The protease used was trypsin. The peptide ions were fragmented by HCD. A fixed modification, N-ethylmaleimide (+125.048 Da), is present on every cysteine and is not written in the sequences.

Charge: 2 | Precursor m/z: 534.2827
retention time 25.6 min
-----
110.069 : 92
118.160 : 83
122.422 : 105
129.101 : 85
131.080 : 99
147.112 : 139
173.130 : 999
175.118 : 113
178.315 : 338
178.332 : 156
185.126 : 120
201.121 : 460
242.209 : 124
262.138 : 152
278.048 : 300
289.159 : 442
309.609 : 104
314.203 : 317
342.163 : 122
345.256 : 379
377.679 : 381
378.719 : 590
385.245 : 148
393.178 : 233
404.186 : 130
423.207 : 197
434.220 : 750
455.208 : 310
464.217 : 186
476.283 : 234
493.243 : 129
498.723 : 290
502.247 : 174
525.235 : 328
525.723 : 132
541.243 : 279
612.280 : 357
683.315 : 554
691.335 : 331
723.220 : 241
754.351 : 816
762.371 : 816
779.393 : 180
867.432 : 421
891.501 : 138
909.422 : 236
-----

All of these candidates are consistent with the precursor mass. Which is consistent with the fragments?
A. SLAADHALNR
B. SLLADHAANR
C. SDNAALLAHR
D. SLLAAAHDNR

Choice D (SLLAAAHDNR). Matched b and y ions stand at 6 for A, 12 for B, 1 for C and 15 for D.

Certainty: very strong
Identified fragments:
m/z 175.118: y1
m/z 289.159: y2
m/z 404.186: y3
m/z 541.243: y4
m/z 612.280: y5
m/z 683.315: y6
m/z 342.163: y6++
m/z 754.351: y7
m/z 377.679: y7++
m/z 867.432: y8
m/z 434.220: y8++
m/z 201.121: b2
m/z 314.203: b3
m/z 385.245: b4
m/z 779.393: b8
m/z 173.130: a2
m/z 185.126: LA internal
m/z 110.069: imm. H